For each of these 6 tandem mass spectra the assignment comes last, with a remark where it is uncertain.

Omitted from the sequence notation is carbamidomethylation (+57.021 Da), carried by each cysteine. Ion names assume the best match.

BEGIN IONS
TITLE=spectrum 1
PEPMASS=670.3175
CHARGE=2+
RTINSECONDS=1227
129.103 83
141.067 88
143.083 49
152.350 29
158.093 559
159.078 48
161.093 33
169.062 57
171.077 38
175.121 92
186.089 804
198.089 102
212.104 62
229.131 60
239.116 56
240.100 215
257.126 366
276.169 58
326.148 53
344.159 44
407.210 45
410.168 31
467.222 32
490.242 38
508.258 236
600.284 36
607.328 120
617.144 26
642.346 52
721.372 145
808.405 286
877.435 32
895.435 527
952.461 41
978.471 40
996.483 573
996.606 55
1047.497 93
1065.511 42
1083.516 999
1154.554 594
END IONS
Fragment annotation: y10 = 1083.516, b2 = 186.089, y11 = 1154.554, y9 = 996.483, a2 = 158.093, y8 = 895.435, b3 = 257.126, y7 = 808.405, y4 = 508.258, b3-NH3 = 240.100, y6 = 721.372, y5 = 607.328, y1 = 175.121, internal-AS-H2O = 141.067, a3 = 229.131, y2 = 276.169, b2-NH3 = 169.062, b3-H2O = 239.116, b4-H2O = 326.148, internal-AA = 143.083, internal-AS = 159.078, y3 = 407.210, b4 = 344.159, y10-H2O = 1065.511, y9-H2O = 978.471, y4-H2O = 490.242
Ranked matches: {"NAASTSSNVTMTR": "confident, 99%"}

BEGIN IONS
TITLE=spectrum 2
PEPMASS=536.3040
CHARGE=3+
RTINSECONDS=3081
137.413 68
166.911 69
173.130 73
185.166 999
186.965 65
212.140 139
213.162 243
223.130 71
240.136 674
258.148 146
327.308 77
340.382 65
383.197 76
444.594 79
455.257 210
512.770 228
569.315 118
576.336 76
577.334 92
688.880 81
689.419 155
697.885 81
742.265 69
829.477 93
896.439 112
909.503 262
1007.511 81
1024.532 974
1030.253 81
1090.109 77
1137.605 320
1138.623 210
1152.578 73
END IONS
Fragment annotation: a2 = 185.166, y8 = 1024.532, internal-VGT-H2O = 240.136, y9 = 1137.605, y7 = 909.503, b2 = 213.162, y8++ = 512.770, y7++ = 455.257, y5 = 689.419, internal-VGT = 258.148, y9++ = 569.315, y12++ = 697.885, y8-NH3 = 1007.511, y12-H2O++ = 688.880, y4 = 576.336
Ranked matches: {"LVGTVLN[Deamidated]GYLCLRK": "fairly confident, 90%"}

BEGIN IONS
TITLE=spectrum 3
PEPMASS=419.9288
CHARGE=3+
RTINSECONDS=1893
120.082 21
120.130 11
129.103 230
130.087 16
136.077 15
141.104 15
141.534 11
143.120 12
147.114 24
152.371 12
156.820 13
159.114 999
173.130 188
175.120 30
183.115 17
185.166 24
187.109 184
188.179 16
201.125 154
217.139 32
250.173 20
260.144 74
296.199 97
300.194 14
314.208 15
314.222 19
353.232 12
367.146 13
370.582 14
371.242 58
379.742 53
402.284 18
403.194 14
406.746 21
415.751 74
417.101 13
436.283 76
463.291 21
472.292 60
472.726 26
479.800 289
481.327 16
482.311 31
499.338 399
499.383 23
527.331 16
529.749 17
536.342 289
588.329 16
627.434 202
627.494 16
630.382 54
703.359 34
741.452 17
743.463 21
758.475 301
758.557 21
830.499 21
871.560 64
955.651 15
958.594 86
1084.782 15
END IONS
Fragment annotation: a2 = 159.114, y4 = 499.338, y6 = 758.475, y9++ = 536.342, y8++ = 479.800, y1-H2O = 129.103, y5 = 627.434, internal-IS-CO = 173.130, b2 = 187.109, internal-IS = 201.125, internal-ISI-H2O = 296.199, y8 = 958.594, y7++ = 436.283, internal-MK = 260.144, y7 = 871.560, y6++ = 379.742, y4-NH3 = 482.311, y1 = 147.114, y4++ = 250.173, y5++ = 314.222, y3 = 402.284, internal-IS-H2O = 183.115, y6-NH3 = 741.452, y4-H2O = 481.327, y1-NH3 = 130.087, internal-ISI = 314.208, b3 = 300.194, internal-PVR = 353.232
Ranked matches: {"SVISIMKPVRK": "confident, 99%"}

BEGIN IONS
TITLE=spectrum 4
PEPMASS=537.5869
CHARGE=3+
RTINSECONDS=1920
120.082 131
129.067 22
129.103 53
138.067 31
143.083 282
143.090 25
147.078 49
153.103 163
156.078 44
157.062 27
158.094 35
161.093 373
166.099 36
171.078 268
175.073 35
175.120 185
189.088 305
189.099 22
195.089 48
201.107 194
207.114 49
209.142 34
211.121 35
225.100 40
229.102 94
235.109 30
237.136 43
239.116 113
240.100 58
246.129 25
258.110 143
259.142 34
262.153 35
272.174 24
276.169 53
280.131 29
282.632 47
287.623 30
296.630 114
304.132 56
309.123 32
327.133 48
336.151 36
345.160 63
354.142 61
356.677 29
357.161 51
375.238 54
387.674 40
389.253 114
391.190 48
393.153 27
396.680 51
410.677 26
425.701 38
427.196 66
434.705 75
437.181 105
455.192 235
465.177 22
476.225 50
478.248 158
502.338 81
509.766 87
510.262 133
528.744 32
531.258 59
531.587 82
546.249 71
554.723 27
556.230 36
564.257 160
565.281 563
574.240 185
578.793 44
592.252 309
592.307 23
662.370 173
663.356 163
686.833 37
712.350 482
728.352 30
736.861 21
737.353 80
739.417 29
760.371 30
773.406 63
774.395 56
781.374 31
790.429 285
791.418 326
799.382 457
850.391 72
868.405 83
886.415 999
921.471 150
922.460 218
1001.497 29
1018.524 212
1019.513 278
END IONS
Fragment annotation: y6 = 791.418, b5 = 592.252, y8 = 1019.513, b4 = 455.192, y7 = 922.460, b5-H2O = 574.240, y1 = 175.120, y5 = 662.370, a5 = 564.257, y8++ = 510.262, b5++ = 296.630, y3 = 389.253, b2 = 239.116, b4-H2O = 437.181, parent-H2O+++ = 531.587, y4 = 502.338, y12++ = 737.353, a4 = 427.196, y6-H2O = 773.406, b6++ = 345.160, internal-TDH = 354.142, y6-NH3 = 774.395, y2 = 276.169, y9++ = 578.793, y11++ = 686.833, b6-H2O++ = 336.151, y1-NH3 = 158.094, a2 = 211.121, y2-NH3 = 259.142, y12-H2O++ = 728.352, b5-H2O++ = 287.623, y8-H2O = 1001.497, b7++ = 410.677
Ranked matches: {"HTTDHPMQ[Deamidated]CILTR": "leaning, 75%", "HTTDHPMQCILTR with an M+1 precursor": "doubtful, 20%"}
The 1 Da shift has two readings: isotope or deamidation.

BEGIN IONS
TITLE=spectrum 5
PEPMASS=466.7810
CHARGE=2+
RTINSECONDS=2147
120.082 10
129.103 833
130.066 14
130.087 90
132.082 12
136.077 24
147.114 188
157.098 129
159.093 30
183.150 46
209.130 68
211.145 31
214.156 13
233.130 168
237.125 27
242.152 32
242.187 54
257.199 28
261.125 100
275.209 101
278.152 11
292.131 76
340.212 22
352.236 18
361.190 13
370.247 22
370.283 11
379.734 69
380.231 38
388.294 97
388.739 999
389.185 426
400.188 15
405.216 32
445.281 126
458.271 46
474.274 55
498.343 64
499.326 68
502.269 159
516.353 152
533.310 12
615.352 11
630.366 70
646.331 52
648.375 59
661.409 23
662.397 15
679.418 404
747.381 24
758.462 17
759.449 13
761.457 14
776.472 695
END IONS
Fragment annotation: y6++ = 388.739, a1 = 129.103, y6 = 776.472, internal-PYQ = 389.185, y5 = 679.418, y1 = 147.114, internal-PY-CO = 233.130, internal-PYQI = 502.269, y4 = 516.353, b1 = 157.098, y2 = 275.209, internal-PY = 261.125, y3 = 388.294, y1-NH3 = 130.087, internal-YQ = 292.131, internal-PYQIK = 630.366, y4-NH3 = 499.326, y4-H2O = 498.343, internal-IK = 242.187, parent-NH3++ = 458.271, internal-QI = 242.152, internal-YQI = 405.216, y2-H2O = 257.199, Y immonium = 136.077, internal-QIK = 370.247, y5++ = 340.212, y5-NH3 = 662.397, y6-NH3 = 759.449, internal-QI-CO = 214.156, internal-YQIK = 533.310, y3-H2O = 370.283
Ranked matches: {"[Carbamyl]-LPYQIKK": "fairly confident, 85%"}

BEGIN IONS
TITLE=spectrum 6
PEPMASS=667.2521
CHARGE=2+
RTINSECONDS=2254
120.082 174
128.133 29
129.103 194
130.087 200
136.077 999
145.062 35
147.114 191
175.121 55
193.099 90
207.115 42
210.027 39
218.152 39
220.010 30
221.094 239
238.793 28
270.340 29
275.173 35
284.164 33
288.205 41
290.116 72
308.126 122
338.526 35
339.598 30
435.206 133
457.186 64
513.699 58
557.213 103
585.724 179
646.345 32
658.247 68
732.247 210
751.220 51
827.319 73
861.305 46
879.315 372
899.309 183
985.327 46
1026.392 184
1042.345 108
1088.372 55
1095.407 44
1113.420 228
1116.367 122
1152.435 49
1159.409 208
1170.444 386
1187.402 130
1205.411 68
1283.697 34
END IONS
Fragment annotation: Y immonium = 136.077, y10 = 1170.444, y7 = 879.315, b2 = 221.094, y9 = 1113.420, y6 = 732.247, a10 = 1159.409, y1-NH3 = 130.087, y1-H2O = 129.103, y1 = 147.114, y8 = 1026.392, b7 = 899.309, y10++ = 585.724, F immonium = 120.082, y4 = 435.206, b10 = 1187.402, b3 = 308.126, b9 = 1116.367, y9++ = 557.213, a2 = 193.099, b3-H2O = 290.116, parent-H2O++ = 658.247, y8++ = 513.699, a9 = 1088.372, y10-H2O = 1152.435, y7-H2O = 861.305, y9-H2O = 1095.407, y2 = 218.152, y3 = 275.173, internal-GS = 145.062
Ranked matches: {"YGSFFCDCGAK + a sodium ion in place of a proton (+21.982 Da) (site open)": "fairly confident, 90%"}

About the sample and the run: enzyme=trypsin. Fragment spectra were generated by HCD and measured on Orbitrap Exploris 480.